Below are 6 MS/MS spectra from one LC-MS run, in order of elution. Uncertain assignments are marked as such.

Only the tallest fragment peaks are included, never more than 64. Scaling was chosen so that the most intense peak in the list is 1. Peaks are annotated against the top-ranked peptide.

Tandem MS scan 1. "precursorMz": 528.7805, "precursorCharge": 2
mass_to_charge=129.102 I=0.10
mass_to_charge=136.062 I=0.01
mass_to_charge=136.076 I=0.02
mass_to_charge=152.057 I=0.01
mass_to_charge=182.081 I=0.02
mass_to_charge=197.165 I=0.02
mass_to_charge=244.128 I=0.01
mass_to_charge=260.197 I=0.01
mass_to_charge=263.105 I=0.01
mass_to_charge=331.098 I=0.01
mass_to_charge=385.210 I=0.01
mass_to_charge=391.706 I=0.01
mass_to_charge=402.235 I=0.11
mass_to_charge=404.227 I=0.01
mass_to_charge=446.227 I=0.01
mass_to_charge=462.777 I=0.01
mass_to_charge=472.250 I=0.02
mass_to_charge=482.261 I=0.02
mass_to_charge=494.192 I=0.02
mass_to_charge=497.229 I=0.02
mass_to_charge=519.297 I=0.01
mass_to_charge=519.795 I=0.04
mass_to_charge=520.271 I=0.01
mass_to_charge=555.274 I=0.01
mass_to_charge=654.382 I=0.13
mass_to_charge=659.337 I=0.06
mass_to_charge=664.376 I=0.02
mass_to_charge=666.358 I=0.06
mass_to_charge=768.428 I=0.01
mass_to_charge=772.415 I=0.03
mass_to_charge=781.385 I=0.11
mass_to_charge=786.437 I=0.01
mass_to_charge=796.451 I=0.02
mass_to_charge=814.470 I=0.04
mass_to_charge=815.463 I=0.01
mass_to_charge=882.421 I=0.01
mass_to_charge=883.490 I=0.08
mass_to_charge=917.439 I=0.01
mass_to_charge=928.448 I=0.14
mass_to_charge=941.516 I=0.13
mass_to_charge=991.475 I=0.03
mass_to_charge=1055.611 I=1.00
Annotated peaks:
136.08: imm Y
404.23: y4
520.27: p-17^2
666.36: y6
781.39: y7
928.45: y8
Suggested sequence: KFDYVGRTA
Probability correct: 0.90

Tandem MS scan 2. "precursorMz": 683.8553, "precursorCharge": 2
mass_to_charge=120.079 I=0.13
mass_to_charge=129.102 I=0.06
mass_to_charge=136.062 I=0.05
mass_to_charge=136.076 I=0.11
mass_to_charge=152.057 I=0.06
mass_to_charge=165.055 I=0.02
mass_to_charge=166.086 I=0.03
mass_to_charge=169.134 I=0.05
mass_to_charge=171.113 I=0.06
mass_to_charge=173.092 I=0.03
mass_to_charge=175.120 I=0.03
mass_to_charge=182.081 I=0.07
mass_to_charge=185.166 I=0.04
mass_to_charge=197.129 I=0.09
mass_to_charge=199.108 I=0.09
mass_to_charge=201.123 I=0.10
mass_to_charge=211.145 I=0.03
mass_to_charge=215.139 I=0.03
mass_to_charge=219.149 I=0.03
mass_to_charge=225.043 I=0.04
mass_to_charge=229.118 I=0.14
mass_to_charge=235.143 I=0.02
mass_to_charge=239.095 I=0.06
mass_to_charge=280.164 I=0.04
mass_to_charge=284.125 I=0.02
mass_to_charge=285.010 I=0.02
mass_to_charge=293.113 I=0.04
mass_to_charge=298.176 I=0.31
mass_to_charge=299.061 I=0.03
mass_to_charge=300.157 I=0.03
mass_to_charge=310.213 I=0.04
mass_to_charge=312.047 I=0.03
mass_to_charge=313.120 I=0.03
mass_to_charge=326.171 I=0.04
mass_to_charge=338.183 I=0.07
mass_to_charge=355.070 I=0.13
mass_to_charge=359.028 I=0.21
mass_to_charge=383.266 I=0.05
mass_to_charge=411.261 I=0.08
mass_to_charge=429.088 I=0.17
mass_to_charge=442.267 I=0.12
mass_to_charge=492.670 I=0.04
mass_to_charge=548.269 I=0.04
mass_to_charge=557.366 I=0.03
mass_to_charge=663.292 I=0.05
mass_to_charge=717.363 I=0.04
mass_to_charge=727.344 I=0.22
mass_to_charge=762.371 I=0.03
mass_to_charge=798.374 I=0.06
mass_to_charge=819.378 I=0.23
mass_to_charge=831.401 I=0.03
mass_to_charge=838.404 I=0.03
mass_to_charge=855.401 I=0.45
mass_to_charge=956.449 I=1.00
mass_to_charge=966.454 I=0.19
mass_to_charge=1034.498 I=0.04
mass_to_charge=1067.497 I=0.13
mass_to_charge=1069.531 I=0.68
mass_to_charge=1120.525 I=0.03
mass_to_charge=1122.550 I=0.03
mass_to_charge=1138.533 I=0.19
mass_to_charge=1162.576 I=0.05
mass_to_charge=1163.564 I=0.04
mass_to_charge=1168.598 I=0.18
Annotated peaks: none
Suggested sequence: not identified

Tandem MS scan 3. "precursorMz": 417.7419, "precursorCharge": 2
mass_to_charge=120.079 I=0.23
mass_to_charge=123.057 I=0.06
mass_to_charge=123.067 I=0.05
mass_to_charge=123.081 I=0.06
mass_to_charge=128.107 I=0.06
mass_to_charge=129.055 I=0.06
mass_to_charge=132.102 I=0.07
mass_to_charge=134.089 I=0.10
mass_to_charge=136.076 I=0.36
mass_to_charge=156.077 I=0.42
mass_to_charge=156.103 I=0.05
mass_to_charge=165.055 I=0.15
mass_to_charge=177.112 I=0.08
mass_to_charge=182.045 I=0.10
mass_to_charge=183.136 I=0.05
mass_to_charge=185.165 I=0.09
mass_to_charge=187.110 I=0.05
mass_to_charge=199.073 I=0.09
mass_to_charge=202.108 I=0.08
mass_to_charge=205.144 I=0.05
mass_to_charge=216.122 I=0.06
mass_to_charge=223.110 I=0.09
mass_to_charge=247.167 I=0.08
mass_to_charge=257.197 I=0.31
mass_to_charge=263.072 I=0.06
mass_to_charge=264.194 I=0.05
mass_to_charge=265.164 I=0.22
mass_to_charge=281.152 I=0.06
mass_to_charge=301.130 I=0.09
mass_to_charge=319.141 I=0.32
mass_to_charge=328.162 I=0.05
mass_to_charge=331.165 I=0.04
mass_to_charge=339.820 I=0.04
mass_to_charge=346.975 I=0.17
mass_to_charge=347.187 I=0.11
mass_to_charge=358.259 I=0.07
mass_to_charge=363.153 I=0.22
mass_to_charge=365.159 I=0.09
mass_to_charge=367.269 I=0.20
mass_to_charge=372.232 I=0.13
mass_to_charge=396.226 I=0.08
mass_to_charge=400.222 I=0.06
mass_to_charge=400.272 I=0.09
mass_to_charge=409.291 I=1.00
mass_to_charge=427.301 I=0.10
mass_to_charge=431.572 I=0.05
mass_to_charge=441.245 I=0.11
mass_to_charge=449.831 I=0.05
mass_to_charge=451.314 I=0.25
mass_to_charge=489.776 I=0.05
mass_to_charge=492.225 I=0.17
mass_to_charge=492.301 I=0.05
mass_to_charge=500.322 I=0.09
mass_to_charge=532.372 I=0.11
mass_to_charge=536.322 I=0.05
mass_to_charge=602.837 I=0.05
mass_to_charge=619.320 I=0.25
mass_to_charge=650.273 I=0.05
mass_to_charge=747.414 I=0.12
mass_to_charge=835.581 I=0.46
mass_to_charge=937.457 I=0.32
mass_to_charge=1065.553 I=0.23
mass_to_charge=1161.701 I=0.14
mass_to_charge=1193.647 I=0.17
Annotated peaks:
136.08: imm Y
281.15: y2
328.16: b5
441.25: b6
536.32: b7-18
Suggested sequence: GAAGALLVY
Probability correct: 0.70
Also possible: something else, 0.30

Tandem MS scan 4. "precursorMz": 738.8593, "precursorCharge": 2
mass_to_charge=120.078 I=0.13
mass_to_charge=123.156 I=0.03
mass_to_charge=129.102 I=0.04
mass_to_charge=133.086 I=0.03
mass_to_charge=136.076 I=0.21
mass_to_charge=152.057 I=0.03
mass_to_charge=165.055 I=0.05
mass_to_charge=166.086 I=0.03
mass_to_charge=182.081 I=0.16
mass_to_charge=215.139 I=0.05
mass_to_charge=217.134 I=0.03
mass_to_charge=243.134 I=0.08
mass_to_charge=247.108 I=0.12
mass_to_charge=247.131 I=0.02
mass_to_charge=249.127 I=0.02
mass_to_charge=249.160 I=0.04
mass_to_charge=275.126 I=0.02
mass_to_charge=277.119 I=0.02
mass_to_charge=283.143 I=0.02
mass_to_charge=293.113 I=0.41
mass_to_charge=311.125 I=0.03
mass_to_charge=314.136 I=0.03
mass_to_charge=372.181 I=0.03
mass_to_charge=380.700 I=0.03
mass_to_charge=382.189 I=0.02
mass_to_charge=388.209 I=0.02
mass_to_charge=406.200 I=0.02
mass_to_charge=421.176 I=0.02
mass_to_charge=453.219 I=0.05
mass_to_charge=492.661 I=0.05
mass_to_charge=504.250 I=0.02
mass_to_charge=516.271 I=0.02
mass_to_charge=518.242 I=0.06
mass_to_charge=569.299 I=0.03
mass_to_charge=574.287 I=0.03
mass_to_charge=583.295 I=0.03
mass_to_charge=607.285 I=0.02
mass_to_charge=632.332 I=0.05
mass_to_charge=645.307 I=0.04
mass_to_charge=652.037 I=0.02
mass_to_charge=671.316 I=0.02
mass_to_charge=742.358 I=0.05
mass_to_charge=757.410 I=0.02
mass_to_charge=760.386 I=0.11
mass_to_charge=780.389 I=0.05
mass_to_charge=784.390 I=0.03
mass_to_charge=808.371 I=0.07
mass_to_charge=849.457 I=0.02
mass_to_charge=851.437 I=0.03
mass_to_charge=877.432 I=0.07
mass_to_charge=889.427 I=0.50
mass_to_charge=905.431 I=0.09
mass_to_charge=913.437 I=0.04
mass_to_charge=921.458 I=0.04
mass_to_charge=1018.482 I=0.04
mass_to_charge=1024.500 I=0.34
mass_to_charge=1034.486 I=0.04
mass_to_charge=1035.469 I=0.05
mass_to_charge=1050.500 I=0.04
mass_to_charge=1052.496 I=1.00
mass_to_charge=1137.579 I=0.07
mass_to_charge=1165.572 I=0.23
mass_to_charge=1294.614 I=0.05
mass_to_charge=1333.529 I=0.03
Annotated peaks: none
Suggested sequence: no reliable match
Part of the spectrum fits: FPHHLQEYIEY, charge 2, m/z 738.35; its peaks: y1 182.08, y2 311.13, b3 382.19, b5 632.33, b6 760.39, b7 889.43, b8 1052.50, b9 1165.57, b10 1294.61

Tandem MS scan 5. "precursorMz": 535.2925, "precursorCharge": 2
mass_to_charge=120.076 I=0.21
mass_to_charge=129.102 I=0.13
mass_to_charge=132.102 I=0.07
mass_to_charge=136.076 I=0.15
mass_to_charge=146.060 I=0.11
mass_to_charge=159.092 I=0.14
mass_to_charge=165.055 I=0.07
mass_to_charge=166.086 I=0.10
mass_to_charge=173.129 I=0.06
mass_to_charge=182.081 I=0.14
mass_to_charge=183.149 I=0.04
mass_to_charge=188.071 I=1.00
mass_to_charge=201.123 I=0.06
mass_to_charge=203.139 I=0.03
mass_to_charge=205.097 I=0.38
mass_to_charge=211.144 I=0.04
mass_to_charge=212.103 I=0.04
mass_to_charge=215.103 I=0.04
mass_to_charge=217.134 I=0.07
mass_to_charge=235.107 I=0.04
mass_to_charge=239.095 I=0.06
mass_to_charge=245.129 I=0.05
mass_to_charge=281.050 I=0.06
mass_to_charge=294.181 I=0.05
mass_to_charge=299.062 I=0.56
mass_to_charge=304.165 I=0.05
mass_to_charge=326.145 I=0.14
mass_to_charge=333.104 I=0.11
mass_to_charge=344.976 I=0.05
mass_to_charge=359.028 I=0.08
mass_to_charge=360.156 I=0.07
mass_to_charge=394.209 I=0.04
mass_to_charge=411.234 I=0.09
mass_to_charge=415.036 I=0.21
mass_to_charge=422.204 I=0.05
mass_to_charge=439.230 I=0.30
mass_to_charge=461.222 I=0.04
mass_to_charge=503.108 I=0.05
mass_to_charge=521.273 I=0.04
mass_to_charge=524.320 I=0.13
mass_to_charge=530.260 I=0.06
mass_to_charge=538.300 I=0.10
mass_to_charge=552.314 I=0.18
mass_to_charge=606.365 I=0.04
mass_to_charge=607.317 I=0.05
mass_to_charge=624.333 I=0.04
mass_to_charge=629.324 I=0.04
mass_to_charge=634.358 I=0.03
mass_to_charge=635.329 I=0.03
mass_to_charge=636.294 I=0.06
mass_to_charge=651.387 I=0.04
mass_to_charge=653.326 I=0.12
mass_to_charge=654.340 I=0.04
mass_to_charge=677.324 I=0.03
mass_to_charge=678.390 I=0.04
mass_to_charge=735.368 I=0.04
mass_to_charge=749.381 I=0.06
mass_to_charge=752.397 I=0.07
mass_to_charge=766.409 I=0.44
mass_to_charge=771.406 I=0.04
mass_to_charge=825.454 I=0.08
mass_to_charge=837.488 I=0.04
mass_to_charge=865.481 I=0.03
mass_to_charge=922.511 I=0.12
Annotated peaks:
159.09: imm W
183.15: a2
205.10: y1
211.14: b2
304.17: y2
326.15: int. PNN
411.23: a4
422.20: b4-17
439.23: b4
524.32: a5
538.30: int. PNNIV
552.31: b5
634.36: b6-17
651.39: b6
653.33: int. PNNIVD
749.38: b7-17
766.41: b7
837.49: a8
865.48: b8
Suggested sequence: LPNNIVDVW
Probability correct: 0.98

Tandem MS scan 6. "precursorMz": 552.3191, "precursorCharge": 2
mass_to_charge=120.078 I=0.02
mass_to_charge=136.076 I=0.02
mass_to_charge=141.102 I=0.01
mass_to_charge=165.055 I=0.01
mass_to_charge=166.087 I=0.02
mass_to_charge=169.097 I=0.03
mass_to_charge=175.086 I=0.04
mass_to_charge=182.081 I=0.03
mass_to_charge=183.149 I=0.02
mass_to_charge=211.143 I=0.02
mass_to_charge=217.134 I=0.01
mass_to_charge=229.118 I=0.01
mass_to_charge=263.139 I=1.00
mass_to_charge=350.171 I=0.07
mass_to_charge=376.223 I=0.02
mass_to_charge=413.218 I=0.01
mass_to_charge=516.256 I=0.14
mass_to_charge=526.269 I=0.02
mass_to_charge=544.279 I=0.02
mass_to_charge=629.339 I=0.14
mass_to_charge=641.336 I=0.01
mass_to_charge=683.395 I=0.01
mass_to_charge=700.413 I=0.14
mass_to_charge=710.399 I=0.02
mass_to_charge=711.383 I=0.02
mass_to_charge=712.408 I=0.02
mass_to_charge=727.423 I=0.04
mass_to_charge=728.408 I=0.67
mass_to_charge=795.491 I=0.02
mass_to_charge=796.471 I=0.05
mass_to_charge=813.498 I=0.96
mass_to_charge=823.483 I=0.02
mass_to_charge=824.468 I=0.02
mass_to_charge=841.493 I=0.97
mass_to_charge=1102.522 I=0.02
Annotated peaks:
120.08: imm F
166.09: y1
183.15: int. IP-28
211.14: int. IP
229.12: int. DL
263.14: y2
376.22: y3
516.26: b4
629.34: b5
700.41: a6
710.40: b6-18
711.38: b6-17
728.41: b6
813.50: a7
823.48: b7-18
824.47: b7-17
841.49: b7
Suggested sequence: RPFDLVIPF
Probability correct: 0.95

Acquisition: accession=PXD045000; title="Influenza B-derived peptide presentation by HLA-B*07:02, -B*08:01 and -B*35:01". Origin (species): Homo sapiens. Sample details: strain: C1R.B*35:01; material: B-lymphoblastoid cells; genotype: transfected with HLA-B*35:01; treatment: uninfected; extract: HLA class I peptides immunopurified with W6/32 antibody; fraction: pool 2. Enzyme: none (no digestion step). Instrument of acquisition: Q Exactive.